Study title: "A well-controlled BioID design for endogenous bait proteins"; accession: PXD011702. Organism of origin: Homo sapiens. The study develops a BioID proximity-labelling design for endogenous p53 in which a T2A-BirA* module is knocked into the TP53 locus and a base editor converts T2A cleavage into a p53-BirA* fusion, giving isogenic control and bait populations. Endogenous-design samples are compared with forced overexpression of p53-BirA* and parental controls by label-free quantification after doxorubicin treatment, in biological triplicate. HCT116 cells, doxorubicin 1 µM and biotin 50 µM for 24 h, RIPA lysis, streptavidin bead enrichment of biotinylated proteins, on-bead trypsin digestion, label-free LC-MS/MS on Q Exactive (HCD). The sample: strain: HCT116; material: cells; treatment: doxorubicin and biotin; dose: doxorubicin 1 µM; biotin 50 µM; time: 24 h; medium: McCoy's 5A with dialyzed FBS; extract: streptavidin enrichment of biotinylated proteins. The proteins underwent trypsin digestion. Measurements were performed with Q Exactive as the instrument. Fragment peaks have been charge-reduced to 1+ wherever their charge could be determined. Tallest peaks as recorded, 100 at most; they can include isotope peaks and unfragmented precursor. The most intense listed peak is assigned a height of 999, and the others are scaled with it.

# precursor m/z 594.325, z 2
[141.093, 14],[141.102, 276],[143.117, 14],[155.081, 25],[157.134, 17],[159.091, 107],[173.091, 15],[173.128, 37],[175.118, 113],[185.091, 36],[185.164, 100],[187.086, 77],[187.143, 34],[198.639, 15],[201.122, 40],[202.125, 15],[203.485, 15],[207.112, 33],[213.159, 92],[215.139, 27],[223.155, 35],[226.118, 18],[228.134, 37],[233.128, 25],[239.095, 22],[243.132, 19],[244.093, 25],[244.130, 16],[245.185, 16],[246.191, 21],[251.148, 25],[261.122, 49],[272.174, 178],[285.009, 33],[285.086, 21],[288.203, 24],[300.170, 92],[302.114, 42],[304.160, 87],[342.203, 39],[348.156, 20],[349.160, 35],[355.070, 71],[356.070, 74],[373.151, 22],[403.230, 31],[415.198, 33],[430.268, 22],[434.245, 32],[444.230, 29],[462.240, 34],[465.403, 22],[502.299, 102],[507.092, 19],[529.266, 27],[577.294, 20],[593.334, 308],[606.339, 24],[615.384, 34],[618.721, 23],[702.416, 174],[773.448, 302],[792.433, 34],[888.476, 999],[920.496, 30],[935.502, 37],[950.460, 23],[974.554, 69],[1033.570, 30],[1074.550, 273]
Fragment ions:
mz,ion
888.476,y8
773.448,y7
1074.550,y9
272.174,a2
702.416,y6
175.118,y1
159.091,W immonium
502.299,y4
185.164,internal-LV-28
213.159,internal-LV
300.170,b2
304.160,y2
302.114,internal-WD
201.122,internal-SL
173.128,internal-SL-28
615.384,y5
415.198,b3
403.230,y3
529.266,y9-17^2
373.151,internal-WDA
First choice: IWDASLVVER, probability 0.99
Backbone bonds with an ion: 9 of 9
Species: Homo sapiens
Observed mass: 1186.635 Da
Order not shown by the fragments: none